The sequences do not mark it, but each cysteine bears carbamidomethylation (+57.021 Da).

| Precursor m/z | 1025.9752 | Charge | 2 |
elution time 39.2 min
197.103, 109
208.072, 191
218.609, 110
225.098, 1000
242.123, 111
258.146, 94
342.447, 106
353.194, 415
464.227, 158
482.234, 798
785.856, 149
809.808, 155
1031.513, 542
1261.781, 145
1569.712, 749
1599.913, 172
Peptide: SHKEPYYDHAGAFQCLK (90%)
Elemental formula: C92H131N25O27S
Calculated monoisotopic mass: 2049.9367 Da
Explained intensity: 77%
Backbone bonds with an ion: 4 of 16
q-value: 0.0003
Source protein: Serotransferrin (LOC106599563, A0A1S3R1U4)
Position in protein: 193-209
Species: Salmo salar
Fragment annotation: 1031.513 is y9 | 1569.712 is y13 | 225.098 is b2 | 353.194 is b3 | 482.234 is b4 | 464.227 is b4-H2O | 197.103 is a2 | 258.146 is internal KE

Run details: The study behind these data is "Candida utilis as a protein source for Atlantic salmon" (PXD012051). In terms of species, the sample is from Salmo salar. Experimental condition: material: blood plasma. The proteins were cleaved with trypsin. Instrument used: Q Exactive.